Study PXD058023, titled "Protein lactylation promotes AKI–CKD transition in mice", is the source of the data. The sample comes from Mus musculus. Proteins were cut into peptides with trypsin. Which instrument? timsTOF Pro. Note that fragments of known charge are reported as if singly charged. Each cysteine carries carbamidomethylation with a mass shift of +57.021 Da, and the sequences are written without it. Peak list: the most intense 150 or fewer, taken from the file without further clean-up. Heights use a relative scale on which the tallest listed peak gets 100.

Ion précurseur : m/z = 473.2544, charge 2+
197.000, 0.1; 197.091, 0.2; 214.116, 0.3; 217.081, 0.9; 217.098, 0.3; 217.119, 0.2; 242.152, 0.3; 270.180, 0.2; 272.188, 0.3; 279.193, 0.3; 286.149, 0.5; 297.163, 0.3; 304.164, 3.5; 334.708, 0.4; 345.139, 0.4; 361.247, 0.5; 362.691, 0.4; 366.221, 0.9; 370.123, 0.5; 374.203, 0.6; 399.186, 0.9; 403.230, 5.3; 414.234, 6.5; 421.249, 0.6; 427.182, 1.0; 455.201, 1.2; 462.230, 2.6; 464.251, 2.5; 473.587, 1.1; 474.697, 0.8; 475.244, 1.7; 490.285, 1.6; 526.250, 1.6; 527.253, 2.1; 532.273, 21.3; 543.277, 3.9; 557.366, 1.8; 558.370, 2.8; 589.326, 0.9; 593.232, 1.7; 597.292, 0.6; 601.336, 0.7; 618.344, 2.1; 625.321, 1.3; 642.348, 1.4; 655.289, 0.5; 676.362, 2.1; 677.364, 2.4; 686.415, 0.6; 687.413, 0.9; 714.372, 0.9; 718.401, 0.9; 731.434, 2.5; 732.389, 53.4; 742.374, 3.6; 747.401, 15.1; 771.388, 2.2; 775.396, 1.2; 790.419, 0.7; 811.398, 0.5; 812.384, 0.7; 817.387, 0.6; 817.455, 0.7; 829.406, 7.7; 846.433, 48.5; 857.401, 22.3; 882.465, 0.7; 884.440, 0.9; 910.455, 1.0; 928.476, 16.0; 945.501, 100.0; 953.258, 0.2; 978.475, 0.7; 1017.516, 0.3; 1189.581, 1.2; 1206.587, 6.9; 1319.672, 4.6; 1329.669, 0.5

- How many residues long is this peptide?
  7 residues.

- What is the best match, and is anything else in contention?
  #1 VNK[+72.0211]EVER (prob. 0.90)

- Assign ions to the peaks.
  197.091 (b2-NH3), 214.116 (b2), 286.149 (y2-H2O), 304.164 (y2), 403.230 (y3), 414.234 (b3), 464.251 (parent-H2O++), 526.250 (b4-NH3), 532.273 (y4), 543.277 (b4), 625.321 (b5-NH3), 642.348 (b5), 714.372 (y5-H2O), 732.389 (y5), 771.388 (b6), 829.406 (y6-NH3), 846.433 (y6), 945.501 (parent)

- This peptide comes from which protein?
  Glutamine amidotransferase-like class 1 domain-containing protein 3, mitochondrial (Gatd3, Q9D172), residues 153 to 159.